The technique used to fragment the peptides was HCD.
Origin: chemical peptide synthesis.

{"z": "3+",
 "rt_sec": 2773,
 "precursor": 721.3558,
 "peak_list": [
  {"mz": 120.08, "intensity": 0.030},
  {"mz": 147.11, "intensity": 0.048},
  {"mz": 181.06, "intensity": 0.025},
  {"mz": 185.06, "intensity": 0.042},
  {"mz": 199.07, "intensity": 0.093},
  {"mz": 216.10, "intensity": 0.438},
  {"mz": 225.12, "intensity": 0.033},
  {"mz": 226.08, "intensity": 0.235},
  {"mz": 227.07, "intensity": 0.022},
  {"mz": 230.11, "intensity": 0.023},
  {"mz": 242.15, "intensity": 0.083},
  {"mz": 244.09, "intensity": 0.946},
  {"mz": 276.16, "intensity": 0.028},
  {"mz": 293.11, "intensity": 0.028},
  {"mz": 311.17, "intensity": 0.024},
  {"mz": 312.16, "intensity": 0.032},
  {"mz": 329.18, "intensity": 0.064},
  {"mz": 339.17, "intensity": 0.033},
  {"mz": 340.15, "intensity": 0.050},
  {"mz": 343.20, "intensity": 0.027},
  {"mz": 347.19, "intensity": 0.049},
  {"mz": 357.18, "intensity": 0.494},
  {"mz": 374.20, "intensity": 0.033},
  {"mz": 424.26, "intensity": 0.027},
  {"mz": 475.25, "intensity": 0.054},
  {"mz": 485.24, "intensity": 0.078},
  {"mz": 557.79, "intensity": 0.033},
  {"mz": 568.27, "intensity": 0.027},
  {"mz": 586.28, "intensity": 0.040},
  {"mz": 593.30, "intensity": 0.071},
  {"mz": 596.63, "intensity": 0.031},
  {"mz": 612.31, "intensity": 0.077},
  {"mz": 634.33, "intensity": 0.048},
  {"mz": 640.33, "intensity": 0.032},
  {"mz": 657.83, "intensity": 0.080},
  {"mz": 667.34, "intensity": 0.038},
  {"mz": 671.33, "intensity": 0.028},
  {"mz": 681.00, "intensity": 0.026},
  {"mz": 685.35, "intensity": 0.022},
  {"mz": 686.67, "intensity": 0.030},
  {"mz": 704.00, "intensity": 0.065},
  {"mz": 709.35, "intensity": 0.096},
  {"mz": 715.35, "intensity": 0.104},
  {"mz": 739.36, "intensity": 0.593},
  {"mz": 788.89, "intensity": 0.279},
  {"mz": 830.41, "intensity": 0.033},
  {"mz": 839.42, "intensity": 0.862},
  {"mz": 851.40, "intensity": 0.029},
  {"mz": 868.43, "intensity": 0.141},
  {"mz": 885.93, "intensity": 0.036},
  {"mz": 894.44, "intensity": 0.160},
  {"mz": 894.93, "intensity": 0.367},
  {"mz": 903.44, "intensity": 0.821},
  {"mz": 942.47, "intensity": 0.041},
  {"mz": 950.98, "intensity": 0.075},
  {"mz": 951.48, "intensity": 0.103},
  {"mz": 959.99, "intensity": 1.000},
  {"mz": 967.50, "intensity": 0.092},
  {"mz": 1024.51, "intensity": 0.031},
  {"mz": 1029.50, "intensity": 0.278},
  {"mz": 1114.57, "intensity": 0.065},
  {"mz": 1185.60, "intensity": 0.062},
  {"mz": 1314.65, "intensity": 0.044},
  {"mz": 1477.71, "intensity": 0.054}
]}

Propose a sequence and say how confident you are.
NELQTVYEAFVQQHQAEK [confident, 99%]

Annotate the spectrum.
imm(F) at 120.08 | y1 at 147.11 | a2 at 216.10 | b2-H2O at 226.08 | b2-NH3 at 227.07 | int(QT) at 230.11 | int(LQ) at 242.15 | b2 at 244.09 | y2 at 276.16 | int(YE) at 293.11 | a3 at 329.18 | b3-H2O at 339.17 | b3-NH3 at 340.15 | int(LQT) at 343.20 | y3 at 347.19 | b3 at 357.18 | y4 at 475.25 | b4 at 485.24 | y9++ at 557.79 | b5-H2O at 568.27 | b5 at 586.28 | y10++ at 593.30 | y5 at 612.31 | y16+++ at 640.33 | y11++ at 657.83 | b6-H2O at 667.34 | b6 at 685.35 | p-H2O+++ at 715.35 | y12++ at 739.36 | y13++ at 788.89 | b7-H2O at 830.41 | y14++ at 839.42 | y7-NH3 at 851.40 | y7 at 868.43 | y15-H2O++ at 894.44 | y15-NH3++ at 894.93 | y15++ at 903.44 | y16-H2O++ at 950.98 | y16-NH3++ at 951.48 | y16++ at 959.99 | y8 at 967.50 | y17++ at 1024.51 | y9 at 1114.57 | y10 at 1185.60 | y11 at 1314.65 | y12 at 1477.71